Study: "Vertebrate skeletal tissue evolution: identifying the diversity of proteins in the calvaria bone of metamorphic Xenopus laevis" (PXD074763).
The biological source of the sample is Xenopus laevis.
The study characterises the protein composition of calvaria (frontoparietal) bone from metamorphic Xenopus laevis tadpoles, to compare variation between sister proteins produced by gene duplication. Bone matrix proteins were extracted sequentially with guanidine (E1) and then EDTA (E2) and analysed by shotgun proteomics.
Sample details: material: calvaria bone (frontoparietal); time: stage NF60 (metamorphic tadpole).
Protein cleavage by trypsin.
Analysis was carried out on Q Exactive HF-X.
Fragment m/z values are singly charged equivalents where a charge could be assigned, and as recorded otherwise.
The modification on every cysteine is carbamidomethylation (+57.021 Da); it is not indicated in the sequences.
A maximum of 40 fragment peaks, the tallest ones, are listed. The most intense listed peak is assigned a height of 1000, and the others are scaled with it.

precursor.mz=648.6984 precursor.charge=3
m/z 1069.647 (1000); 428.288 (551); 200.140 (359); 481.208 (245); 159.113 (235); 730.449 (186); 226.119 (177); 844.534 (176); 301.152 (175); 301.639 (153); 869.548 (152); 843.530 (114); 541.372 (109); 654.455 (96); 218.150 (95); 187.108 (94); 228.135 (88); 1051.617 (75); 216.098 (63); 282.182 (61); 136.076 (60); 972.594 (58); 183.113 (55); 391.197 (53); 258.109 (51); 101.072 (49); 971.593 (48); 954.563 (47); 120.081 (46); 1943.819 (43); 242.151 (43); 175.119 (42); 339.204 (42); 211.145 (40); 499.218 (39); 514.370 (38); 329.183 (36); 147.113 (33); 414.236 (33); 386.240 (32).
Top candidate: SVNLYAGELQSQLIPLAK
Est. probability: 99%
Molecular formula: C88H146N22O27
Theoretical neutral mass: 1943.0728 Da
Precursor mass error: +0.3 ppm
Cleavages seen: 9 of 17
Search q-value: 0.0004
Measured neutral mass: 1943.073 Da
Order not fixed by the main ion series: S1-V2, Y5-Q10, S11-Q12, P15-L16
Peak labels: y1 147.113, y2 218.150, y4 428.288, y5 541.372, y6 654.455, y8 869.548, b2 187.108, b3 301.152, b4 414.236, y2-H2O 200.140, a2 159.113, a4 386.240, AGE internal 258.109, PLA internal 282.182, LQS internal 329.183, NLY internal 391.197, imm(Q) 101.072, imm(Y) 136.076